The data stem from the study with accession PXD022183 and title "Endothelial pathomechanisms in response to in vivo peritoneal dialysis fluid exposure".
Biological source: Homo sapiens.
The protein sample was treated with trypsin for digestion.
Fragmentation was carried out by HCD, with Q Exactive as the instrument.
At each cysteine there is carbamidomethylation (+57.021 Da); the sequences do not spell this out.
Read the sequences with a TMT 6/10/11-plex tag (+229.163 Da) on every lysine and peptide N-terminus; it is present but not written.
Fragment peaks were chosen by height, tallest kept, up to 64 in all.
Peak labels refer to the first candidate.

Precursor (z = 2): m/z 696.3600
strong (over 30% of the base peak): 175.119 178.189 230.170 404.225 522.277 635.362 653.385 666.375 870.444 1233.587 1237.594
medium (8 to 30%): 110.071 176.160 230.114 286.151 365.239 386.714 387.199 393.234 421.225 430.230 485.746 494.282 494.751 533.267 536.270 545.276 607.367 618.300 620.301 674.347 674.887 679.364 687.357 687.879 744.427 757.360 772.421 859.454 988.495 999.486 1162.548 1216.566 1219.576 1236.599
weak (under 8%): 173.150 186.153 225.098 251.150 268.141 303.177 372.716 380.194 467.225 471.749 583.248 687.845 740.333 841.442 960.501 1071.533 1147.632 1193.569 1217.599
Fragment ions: y1 +R (175.119), y2 +Q (303.177), y3 +T (404.225), y4 +E (533.267), y5 +S (620.301), y6 +H (757.360), y7 +L (870.444), y8 +E (999.486), b1 +Y (393.234), b2 +E (522.277), b3 +L (635.362), b4 +H (772.421), b4^2 (386.714), b5 +S (859.454), b5^2 (430.230), b6 +E (988.495), b6^2 (494.751), b7^2 +T (545.276), b8 +Q (1217.599), y2-NH3 (286.151), y3-NH3 (387.199), y6-NH3 (740.333), b5-H2O (841.442), b5-H2O^2 (421.225), b6-H2O^2 (485.746), b7-H2O (1071.533), b7-H2O^2 (536.270), a1 (365.239), a2 (494.282), a3 (607.367), a4 (744.427), a6 (960.501), parent-H2O^2 (687.357), parent-NH3^2 (687.845), internal HS (225.098), internal TQ (230.114), internal LH (251.150), internal ELH (380.194), internal ELHS (467.225), H immonium (110.071), intact tag (230.170)
Proposed sequence: YELHSETQR
Confidence in the match: 99%
PTMs: only the fixed ones
Monoisotopic mass: 1390.7044 Da
From protein: Laminin subunit alpha-5 (LAMA5, O15230)
Protein positions: 1714-1722
Species: Homo sapiens
Observed mass: 1390.705 Da